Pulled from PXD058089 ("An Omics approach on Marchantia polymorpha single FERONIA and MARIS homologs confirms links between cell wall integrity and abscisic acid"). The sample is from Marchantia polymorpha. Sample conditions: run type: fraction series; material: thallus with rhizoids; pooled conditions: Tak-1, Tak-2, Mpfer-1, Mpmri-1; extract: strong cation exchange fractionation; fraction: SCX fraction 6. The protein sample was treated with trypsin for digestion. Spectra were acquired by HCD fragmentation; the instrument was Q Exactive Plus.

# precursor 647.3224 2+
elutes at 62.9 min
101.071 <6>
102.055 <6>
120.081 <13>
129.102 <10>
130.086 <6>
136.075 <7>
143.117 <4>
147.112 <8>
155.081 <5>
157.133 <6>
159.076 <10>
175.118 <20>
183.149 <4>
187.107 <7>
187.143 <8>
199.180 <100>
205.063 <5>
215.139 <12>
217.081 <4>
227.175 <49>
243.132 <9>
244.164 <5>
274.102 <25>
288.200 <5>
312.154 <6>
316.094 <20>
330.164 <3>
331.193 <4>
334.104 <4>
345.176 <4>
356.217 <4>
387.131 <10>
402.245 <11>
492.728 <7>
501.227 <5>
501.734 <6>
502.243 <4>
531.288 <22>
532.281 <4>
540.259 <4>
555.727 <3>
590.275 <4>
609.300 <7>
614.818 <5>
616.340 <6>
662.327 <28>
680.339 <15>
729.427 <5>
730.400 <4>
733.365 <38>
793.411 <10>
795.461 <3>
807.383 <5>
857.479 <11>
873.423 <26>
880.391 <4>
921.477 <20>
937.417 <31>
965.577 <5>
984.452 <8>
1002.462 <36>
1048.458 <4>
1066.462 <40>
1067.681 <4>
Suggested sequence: LLEGM(ox)AMENLR picked at isotope +1
How sure: 90%
Mods: oxidation on M5
Matched intensity: 62%
Cleavages seen: 10 of 10
Measured neutral mass: 1292.630 Da (M+1 peak)
Stretches of unproven order: none
Identified fragments:
  102.055 Imm-E
  175.118 y1
  199.180 a2
  205.063 int(GM(ox))
  215.139 int(LE-CO)
  227.175 b2
  243.132 int(LE)
  288.200 y2
  316.094 int(EGM(ox)-H2O)
  334.104 int(EGM(ox))
  356.217 b3
  402.245 y3
  531.288 y4
  590.275 y10^2
  614.818 p-CH4SO^2
  662.327 y5
  733.365 y6
  873.423 y8-CH4SO
  880.391 y7
  937.417 y8
  1002.462 y9-CH4SO
  1048.458 y9-H2O
  1066.462 y9
Probably co-isolated: SADVGAIASLM(ox)SR, 2+, precursor 647.33. Ions: b2 159.076, b3 274.102, b6 501.227, y5 609.300, y6 680.339, y9 921.477